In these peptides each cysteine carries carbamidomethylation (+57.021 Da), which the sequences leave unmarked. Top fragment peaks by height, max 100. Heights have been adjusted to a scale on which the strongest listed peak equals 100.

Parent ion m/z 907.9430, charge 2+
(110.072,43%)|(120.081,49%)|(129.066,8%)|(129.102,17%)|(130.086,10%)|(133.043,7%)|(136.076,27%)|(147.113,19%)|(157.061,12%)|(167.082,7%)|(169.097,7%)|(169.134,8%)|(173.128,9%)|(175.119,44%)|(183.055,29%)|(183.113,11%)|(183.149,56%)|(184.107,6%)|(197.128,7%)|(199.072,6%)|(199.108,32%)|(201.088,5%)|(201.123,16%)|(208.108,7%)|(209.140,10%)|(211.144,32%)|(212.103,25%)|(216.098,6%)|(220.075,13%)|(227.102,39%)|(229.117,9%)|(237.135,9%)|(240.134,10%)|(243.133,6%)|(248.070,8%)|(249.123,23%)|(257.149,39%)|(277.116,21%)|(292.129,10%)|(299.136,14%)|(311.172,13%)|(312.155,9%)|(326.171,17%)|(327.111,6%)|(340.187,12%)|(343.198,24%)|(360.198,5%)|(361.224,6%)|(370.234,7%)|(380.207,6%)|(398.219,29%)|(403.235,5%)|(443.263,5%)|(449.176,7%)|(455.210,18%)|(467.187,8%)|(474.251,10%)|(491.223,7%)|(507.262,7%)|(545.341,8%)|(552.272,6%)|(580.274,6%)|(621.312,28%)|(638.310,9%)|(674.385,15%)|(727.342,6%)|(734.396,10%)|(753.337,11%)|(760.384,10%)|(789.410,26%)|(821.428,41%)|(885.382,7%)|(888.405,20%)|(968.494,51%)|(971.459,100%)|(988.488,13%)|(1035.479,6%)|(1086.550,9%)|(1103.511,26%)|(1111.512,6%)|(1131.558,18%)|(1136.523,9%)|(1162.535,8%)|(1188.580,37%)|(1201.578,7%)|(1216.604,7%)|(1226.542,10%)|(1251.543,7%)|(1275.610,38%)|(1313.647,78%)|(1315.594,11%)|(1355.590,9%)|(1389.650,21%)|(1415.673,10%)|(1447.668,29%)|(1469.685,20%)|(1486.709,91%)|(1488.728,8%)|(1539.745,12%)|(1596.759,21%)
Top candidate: LSQPNSGYFSIFNANR 99%
Monoisotopic mass: 1813.8747 Da; Precursor mass error: -1.8 ppm; Intensity explained: 33%; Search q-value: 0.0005
Fragment annotation:
ion	m/z
y13	1486.709
y8	968.494
immonium F	120.081
y1	175.119
y7	821.428
y11	1275.610
y10	1188.580
y5	621.312
immonium Y	136.076
y14-H2O	1596.759
y12	1389.650
y13-NH3	1469.685
y9	1131.558
b2	201.123
int PNS	299.136
b3-H2O	311.172
b2-H2O	183.113
y6	734.396
a2	173.128
y11++	638.310
b3-NH3	312.155
y3	360.198

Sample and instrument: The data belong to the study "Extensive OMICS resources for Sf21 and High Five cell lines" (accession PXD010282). Species in the dataset: Spodoptera frugiperda and Trichoplusia ni. The sample: strain: Sf21; material: cells; extract: tryptic peptides, high pH reversed-phase prefractionated; method: MaxQuant Andromeda peak list, HCD FTMS. The protease here was trypsin. Fragment peaks have been charge-reduced to 1+ wherever their charge could be determined.